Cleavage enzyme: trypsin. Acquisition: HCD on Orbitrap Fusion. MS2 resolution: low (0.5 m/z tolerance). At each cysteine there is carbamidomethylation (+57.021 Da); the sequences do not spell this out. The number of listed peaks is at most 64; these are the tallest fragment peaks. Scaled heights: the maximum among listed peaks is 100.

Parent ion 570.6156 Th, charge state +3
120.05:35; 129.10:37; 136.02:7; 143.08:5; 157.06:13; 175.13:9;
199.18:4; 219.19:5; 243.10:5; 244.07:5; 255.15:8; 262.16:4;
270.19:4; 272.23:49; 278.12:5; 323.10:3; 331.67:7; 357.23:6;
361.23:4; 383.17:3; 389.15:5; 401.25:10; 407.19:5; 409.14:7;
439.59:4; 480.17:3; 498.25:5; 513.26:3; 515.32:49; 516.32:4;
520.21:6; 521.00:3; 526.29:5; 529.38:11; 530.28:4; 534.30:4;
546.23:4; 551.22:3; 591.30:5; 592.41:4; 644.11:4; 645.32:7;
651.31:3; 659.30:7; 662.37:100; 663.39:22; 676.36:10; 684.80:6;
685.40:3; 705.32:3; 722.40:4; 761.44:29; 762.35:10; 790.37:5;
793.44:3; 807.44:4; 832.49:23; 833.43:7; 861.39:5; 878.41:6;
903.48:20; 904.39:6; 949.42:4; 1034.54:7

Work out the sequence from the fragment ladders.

The neutral mass calculated from the precursor m/z 570.6156 and charge 3+ is 1708.825 Da.

y-ion series, C-terminus onward, starting at 19.018 (water plus a proton):
y1 175.13: +156.11 = R
y2 272.23: +97.10 = P
y3 401.25: +129.02 = E
y4 515.32: +114.07 = N
y5 662.37: +147.05 = F
y6 761.44: +99.07 = V
y7 832.49: +71.05 = A
y8 903.48: +70.99 = A
y9 1034.54: +131.06 = M
Last y ion to whole peptide (MH+): 675.29 = residues left unassigned

b ladder as read from the N-terminus, with a proton (1.007) as the base:
b 157.06: +156.05 = possibly R, or G + V
b 270.19: +113.13 = L/I
b 513.26: +243.07 = possibly D + K/Q, or E + N, or G + W, or R + S
b 676.36: +163.10 = Y
b 807.44: +131.08 = M
b 878.41: +70.97 = A
b 949.42: +71.01 = A

Partial sequence: <156.05>L<243.07>YMAAVFNEPR. Each L may be isoleucine.

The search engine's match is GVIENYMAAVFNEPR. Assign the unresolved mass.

- GV: calculated 156.090, observed 156.05
- EN: calculated 243.086, observed 243.07
Peptide mass: 1708.824 Da (calculated).

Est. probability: 99%
Marked peaks: 662.37 is y5 | 272.23 is y2 | 515.32 is y4 | 129.10 is a2 | 120.05 is imm F | 761.44 is y6 | 832.49 is y7 | 663.39 is y5 iso1 | 903.48 is y8 | 157.06 is b2 | 401.25 is y3 | 762.35 is y6 iso1 | 676.36 is b6 | 175.13 is y1 | 255.15 is y2-NH3 | 659.30 is b6-NH3 | 833.43 is y7 iso1 | 645.32 is y5-NH3 | 331.67 is y5^2 | 136.02 is imm Y | 1034.54 is y9 | 904.39 is y8 iso1 | 878.41 is b8 | 861.39 is b8-NH3 | 498.25 is y4-NH3 | 790.37 is b7-NH3 | 516.32 is y4 iso1 | 949.42 is b9 | 270.19 is b3 | 807.44 is b7 | 513.26 is b5